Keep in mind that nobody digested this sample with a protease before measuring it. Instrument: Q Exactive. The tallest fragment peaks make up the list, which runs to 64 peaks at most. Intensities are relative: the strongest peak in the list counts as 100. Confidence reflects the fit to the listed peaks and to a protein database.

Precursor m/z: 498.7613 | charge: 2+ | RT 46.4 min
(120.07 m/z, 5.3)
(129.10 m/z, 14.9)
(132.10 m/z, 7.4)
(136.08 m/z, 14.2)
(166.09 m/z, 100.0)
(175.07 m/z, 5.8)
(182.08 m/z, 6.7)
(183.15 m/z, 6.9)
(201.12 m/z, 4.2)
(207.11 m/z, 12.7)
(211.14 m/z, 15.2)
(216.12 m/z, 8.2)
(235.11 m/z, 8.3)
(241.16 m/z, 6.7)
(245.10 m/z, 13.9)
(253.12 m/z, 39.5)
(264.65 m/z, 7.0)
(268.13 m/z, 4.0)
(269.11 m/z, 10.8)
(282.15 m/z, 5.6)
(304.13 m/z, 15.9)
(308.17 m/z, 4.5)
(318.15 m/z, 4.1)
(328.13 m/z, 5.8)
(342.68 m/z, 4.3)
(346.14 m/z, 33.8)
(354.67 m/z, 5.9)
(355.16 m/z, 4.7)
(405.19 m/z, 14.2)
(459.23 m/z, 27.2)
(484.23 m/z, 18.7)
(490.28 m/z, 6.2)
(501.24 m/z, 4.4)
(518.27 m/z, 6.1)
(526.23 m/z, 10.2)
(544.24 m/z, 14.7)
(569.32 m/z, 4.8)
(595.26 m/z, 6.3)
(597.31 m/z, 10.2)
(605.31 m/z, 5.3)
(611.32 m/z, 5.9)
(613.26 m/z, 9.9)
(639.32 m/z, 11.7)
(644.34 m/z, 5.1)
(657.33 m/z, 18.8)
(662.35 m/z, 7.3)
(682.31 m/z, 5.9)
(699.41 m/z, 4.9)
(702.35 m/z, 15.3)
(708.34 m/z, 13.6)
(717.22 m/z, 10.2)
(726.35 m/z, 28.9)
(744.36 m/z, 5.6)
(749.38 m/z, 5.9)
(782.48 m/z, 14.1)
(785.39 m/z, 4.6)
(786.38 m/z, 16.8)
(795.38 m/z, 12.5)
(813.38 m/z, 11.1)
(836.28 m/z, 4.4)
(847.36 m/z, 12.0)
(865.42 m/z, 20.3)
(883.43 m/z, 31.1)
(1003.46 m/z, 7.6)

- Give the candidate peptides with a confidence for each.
  LPM(ox)TVGSYL
Assignment confidence: 99%

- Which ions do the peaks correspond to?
  y(1) = 132.10 | y(7) = 786.38 | y(8) = 883.43 | b(2) = 211.14 | b(4) = 459.23 | b(7) = 702.35 | b(8) = 865.42 | b(6)-H2O = 597.31 | a(2) = 183.15 | internal PM(ox)T = 346.14 | internal M(ox)TVG = 405.19 | imm. Y = 136.08

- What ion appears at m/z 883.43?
  m/z 883.43 = y(8); the last 8 residues (PMTVGSYL), charge 1+.

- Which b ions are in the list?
  b2, b4, b7 and b8.